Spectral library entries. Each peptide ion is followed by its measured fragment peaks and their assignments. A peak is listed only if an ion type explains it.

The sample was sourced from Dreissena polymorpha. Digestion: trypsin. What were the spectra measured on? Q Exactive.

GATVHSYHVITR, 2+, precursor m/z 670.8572
110.072	59 imm H
136.075	6 imm Y
175.119	36 y1
212.103	31 b3-H2O
225.098	7 internal-HS
230.113	43 b3
237.134	5 internal-VH
276.167	5 y2
311.172	14 b4-H2O
329.178	4 b4
389.251	5 y3
438.243	17 y7^2
466.239	7 b5
488.319	13 y4
497.762	24 y8-H2O^2
506.768	46 y8^2
625.374	24 y5
661.846	7 parent-H2O^2
788.441	35 y6
875.473	100 y7
1012.534	77 y8
Match probability: 99%

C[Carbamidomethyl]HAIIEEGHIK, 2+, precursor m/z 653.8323
110.072	90 imm H
129.102	60 y1-H2O
130.086	10 y1-NH3
147.112	19 y1
260.197	8 y2
270.102	10 a2
298.097	100 b2
369.134	51 b3
454.282	6 y4
482.219	16 b4
515.228	7 b9-H2O^2
524.238	7 b9^2
583.320	7 y5
825.449	27 y7
910.410	16 b8
938.529	26 y8
1009.578	39 y9
Match probability: 99%